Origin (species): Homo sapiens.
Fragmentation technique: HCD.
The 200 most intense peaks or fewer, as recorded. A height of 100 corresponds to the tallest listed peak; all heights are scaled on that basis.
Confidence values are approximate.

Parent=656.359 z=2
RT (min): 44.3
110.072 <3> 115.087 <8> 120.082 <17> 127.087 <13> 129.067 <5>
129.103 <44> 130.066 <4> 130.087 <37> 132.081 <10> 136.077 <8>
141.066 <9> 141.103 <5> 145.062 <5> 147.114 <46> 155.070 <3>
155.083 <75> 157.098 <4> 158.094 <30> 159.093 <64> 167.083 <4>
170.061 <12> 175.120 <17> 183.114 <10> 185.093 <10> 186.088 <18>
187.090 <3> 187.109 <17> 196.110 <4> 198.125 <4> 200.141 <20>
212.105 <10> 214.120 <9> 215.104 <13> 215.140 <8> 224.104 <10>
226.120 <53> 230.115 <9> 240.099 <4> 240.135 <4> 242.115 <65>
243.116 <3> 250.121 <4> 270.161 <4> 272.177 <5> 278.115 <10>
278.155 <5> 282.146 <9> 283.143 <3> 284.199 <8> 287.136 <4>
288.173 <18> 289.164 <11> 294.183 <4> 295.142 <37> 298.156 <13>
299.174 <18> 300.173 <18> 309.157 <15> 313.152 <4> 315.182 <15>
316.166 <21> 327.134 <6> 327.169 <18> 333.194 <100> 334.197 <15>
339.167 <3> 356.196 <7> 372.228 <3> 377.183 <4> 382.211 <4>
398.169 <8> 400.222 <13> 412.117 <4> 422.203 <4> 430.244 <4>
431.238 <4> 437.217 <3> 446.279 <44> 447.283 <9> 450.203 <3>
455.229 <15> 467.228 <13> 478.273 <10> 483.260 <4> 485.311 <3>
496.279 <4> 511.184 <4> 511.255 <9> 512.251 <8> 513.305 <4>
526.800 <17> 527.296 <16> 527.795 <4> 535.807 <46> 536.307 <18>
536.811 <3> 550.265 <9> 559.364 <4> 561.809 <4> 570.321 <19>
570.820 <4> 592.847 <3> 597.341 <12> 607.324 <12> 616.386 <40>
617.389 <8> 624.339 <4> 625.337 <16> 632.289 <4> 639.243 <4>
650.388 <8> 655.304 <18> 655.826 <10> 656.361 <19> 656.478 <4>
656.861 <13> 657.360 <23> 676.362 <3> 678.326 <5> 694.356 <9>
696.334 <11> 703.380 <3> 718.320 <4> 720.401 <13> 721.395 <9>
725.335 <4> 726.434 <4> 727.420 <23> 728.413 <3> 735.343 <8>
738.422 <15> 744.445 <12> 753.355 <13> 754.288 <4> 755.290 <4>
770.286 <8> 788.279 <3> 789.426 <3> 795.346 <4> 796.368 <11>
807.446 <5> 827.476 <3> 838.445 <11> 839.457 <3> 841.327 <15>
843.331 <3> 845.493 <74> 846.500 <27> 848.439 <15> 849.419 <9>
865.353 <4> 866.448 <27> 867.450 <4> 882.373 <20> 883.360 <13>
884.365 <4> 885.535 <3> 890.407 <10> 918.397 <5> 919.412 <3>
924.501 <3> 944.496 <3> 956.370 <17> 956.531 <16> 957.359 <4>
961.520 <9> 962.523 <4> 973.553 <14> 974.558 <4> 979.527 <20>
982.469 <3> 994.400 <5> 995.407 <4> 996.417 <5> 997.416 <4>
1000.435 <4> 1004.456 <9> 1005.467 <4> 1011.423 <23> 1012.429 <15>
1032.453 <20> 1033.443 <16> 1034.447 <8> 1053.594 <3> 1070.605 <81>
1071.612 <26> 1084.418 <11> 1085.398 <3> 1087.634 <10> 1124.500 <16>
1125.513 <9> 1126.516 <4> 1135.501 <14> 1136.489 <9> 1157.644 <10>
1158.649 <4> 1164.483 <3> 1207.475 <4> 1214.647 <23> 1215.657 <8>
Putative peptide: PGSPQTQGIIWK [99%]
Modified residues: none
Formula: C60H94N16O17
Calculated monoisotopic mass: 1310.6983 Da
Protein: Calpain-8 (CAPN8, A6NHC0)
Measured neutral mass: 1310.703 Da
Assigned peaks: a2 (127.087) | y1-H2O (129.103) | y1-NH3 (130.087) | internal GS (145.062) | y1 (147.114) | b2 (155.083) | internal SP-CO (157.098) | internal QG-CO (158.094) | Imm-W (159.093) | internal SP-H2O (167.083) | internal SP (185.093) | internal QG (186.088) | internal QG 13C (187.090) | internal PQ-CO (198.125) | internal QT-H2O (212.105) | a3 (214.120) | b3-H2O (224.104) | internal PQ (226.120) | internal QT (230.115) | b3 (242.115) | b3 13C (243.116) | internal IW-CO (272.177) | internal GII (284.199) | internal TQG (287.136) | internal SPQ-H2O (295.142) | internal QGI (299.174) | internal IW (300.173) | internal PQT-H2O (309.157) | internal SPQ (313.152) | y2-H2O (315.182) | y2-NH3 (316.166) | internal PQT (327.169) | y2 (333.194) | y2 13C (334.197) | b4 (339.167) | internal TQGI (400.222) | y3 (446.279) | y3 13C (447.283) | b5-NH3 (450.203) | internal PQTQ (455.229) | b5 (467.228) | y8-H2O++ (478.273) | internal PQTQG (512.251) | y9-H2O++ (526.800) | y9++ (535.807) | y9++ 13C (536.307) | y9++ 13C2 (536.811) | b6-H2O (550.265) | y4 (559.364) | y10-H2O++ (570.321) | y10-H2O++ 13C (570.820) | y5 (616.386) | y5 13C (617.389) | internal PQTQGI (625.337) | precursor++ (656.361) | precursor++ 13C (656.861) | b7-H2O (678.326) | b7 (696.334) | y6-NH3 (727.420) | b8-H2O (735.343) | y6 (744.445) | b8 (753.355) | y7-H2O (827.476) | a9 (838.445) | y7 (845.493) | y7 13C (846.500) | b9-H2O (848.439) | b9-NH3 (849.419) | b9 (866.448) | b9 13C (867.450) | y8-NH3 (956.531) | b10-H2O (961.520) | b10-H2O 13C (962.523) | y8 (973.553) | y8 13C (974.558) | b10 (979.527) | y9 (1070.605) | y9 13C (1071.612) | y10 (1157.644) | y10 13C (1158.649)